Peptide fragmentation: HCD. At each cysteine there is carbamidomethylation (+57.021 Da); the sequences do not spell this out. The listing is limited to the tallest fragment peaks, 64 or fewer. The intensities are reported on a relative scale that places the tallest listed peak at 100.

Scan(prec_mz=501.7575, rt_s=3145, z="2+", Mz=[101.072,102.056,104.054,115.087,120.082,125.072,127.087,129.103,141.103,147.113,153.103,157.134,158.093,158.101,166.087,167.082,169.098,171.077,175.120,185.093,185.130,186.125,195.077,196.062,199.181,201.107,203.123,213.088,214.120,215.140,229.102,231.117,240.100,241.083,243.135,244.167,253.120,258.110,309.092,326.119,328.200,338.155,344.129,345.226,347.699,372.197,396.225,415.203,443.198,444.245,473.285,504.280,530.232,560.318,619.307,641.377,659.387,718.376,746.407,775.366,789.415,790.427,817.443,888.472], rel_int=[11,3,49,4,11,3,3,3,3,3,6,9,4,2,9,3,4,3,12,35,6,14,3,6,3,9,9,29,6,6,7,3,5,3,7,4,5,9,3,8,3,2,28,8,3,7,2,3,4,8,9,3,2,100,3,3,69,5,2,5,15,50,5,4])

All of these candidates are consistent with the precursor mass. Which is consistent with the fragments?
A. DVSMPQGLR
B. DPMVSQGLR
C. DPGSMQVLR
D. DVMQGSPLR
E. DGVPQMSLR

DPMVSQGLR, option B. The b and y ions that match come to 5 for A, 11 for B, 4 for C, 2 for D and 2 for E.

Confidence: almost certain
Ions assigned: 101.07 is imm Q; 104.05 is imm M; 158.09 is y1-NH3; 175.12 is y1; 185.09 is a2; 195.08 is b2-H2O; 201.11 is internal PM-CO; 203.12 is internal MV-CO; 213.09 is b2; 229.10 is internal PM; 231.12 is internal MV; 326.12 is b3-H2O; 328.20 is y3-NH3; 344.13 is b3; 345.23 is y3; 415.20 is a4; 443.20 is b4; 444.25 is y8++; 473.29 is y4; 530.23 is b5; 560.32 is y5; 641.38 is y6-H2O; 659.39 is y6; 790.43 is y7